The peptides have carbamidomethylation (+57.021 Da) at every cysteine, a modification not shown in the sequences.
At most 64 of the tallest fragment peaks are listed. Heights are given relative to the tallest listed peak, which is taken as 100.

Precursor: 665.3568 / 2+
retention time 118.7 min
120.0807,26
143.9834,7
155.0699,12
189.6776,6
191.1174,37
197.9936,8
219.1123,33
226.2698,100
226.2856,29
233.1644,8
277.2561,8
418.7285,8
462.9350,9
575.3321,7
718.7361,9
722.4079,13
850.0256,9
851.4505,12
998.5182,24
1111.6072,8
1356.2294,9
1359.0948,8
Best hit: AFLFEFIDLSK, secure
Mods: none
Calculated monoisotopic mass: 1328.7016 Da
Precursor mass error: -1.9 ppm
Share of listed intensity explained: 39%
Backbone bonds with an ion: 4 of 10
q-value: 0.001
Stretches of unproven order: A1-F2, F6-K11
Fragment matches:
120.0807: imm. F
191.1174: a2
219.1123: b2
722.4079: y6
851.4505: y7
998.5182: y8
1111.6072: y9

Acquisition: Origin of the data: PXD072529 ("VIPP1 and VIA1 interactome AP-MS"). The study covers Synechocystis sp. PCC 6803 and Chlamydomonas reinhardtii. Sample conditions: extract: co-immunoprecipitation eluate, in-gel trypsin digest. Enzyme: trypsin. Precursor fragmentation: HCD.